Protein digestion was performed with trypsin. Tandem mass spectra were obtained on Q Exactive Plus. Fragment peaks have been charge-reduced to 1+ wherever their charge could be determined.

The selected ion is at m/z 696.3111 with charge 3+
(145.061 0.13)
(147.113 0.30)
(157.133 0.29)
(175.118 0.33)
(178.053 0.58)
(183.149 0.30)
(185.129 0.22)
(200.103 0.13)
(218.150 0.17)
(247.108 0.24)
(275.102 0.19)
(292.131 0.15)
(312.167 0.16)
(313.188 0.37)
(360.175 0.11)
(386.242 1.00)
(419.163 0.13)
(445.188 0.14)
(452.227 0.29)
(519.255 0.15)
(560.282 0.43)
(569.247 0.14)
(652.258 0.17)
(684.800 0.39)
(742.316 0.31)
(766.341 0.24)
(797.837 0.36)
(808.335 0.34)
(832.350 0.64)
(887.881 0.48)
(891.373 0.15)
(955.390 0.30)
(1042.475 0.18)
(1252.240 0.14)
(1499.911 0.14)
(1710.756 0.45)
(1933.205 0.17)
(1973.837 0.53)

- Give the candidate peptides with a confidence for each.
  IAQYQDGVKEM(+15.99)C(+57.02)ETENR
How sure: 99%

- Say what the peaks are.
  y1 175.118
y4 519.255
y6 808.335
y11++ 684.800
y12++ 742.316
y14++ 887.881
y16 1973.837
b2 185.129
b3 313.188
y13-NH3++ 797.837
y14-CH4SO 1710.756
b15-NH3++ 891.373
a2 157.133

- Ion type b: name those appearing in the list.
  b2 and b3.